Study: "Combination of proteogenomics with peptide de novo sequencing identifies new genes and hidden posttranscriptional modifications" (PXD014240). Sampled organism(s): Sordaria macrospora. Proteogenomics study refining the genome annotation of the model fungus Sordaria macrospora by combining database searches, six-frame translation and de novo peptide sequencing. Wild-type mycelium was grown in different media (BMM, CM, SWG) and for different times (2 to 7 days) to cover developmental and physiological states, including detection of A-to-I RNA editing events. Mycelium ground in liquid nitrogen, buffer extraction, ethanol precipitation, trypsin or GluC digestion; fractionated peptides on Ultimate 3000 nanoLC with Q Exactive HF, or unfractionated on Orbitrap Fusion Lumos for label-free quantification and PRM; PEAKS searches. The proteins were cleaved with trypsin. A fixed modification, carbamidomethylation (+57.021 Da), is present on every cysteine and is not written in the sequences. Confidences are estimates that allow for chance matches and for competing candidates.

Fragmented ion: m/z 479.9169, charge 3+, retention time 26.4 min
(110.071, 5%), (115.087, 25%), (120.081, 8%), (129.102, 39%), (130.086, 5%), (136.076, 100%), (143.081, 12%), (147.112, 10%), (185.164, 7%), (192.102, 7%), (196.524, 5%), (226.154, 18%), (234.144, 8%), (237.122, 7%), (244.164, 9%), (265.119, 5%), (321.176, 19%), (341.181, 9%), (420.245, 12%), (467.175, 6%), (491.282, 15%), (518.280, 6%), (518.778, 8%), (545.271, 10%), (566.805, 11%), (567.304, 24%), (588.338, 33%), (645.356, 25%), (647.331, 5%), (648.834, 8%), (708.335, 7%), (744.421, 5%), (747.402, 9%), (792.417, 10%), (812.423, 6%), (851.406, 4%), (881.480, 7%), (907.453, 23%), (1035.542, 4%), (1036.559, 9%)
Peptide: AAYPKDFGPAVSSK (near certain)
Molecular formula: C66H100N16O20
Monoisotopic mass: 1436.7300 Da
Intensity explained: 75%
Cleavages seen: 12 of 13
Protein: Dipeptidase (SMACR_06589, A0A8S8ZTT7)
Organism: Sordaria macrospora
Residues the ladder does not order: none
Fragment assignments: 115.087 [a2], 120.081 [imm. F], 129.102 [y1-H2O], 130.086 [y1-NH3], 136.076 [imm. Y], 143.081 [b2], 147.112 [y1], 226.154 [int(PK)], 234.144 [y2], 321.176 [y3], 341.181 [int(PKD)], 420.245 [y4], 491.282 [y5], 518.280 [y10++], 518.778 [y10++ M+1], 545.271 [int(PKDFG)], 566.805 [y11++], 588.338 [y6], 645.356 [y7], 792.417 [y8], 907.453 [y9], 1035.542 [y10]